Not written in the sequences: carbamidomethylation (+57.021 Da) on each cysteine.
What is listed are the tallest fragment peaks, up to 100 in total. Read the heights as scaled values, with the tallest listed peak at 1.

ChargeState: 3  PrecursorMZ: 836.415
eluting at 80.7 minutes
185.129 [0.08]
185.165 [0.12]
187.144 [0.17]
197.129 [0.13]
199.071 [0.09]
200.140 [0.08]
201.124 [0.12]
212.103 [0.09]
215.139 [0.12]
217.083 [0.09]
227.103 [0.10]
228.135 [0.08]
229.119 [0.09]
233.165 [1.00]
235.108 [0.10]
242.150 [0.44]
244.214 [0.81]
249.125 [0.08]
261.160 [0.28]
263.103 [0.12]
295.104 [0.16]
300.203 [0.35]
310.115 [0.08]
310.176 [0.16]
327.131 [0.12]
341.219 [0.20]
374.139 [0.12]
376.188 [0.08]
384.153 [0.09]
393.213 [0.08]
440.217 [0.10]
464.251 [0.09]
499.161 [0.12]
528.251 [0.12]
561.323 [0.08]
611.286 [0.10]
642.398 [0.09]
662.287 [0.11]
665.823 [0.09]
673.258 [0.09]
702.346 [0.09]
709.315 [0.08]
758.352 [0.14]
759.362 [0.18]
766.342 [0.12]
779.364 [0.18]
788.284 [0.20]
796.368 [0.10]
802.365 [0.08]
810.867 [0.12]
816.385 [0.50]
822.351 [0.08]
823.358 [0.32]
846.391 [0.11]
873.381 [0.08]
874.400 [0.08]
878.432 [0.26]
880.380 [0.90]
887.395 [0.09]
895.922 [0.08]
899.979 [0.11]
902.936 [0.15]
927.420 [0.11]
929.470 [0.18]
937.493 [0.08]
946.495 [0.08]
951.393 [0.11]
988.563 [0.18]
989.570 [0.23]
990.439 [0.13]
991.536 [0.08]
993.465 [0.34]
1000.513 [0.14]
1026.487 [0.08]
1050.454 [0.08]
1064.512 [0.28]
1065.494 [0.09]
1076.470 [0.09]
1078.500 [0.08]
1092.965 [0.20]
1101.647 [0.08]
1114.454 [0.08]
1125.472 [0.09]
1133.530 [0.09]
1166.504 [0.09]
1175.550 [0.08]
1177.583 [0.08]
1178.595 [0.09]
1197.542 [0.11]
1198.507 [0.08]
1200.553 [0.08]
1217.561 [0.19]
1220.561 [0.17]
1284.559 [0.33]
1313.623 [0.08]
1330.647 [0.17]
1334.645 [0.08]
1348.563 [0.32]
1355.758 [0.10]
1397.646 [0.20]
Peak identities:
- 709.32: y7
- 766.34: y8 +G
- 823.36: y9 +G
- 880.38: y10 +G
- 993.47: y11 +I
- 1064.51: y12 +A
- 1177.58: y13 +I
- 1133.53: y23^2
- 242.15: b3 +GLA
- 341.22: b4 +V
- 1217.56: b12
- 1330.65: b13 +I
- 200.14: y2-H2O
- 201.12: y2-NH3
- 759.36: y9-CH4SO
- 816.39: y10-CH4SO
- 929.47: y11-CH4SO
- 874.40: b9-NH3
- 1313.62: b13-NH3
- 228.14: IGG internal
- 327.13: PDN internal
- 384.15: GPDN internal
- 440.22: PDNI internal
- 1178.60: y13+i
Ranked matches: {"GLAVMNTFGPDNIIAIGGGSAM(ox)DAAK": "90%"}
PTMs: oxidation on M22 | Formula: C107H175N29O36S2 | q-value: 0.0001

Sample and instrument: The sample was prepared from Entamoeba histolytica HM-1:IMSS. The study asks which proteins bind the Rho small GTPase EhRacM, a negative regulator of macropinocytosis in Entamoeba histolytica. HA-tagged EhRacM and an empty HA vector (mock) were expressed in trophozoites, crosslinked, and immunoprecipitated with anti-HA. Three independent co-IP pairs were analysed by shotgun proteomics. Experimental condition: strain: HM-1:IMSS; material: trophozoites; genotype: HA-EhRacM overexpression; treatment: DSP crosslinking; medium: BIS medium; extract: anti-HA co-immunoprecipitation eluate. The digest was prepared with trypsin. Spectra were acquired on Orbitrap Fusion Lumos.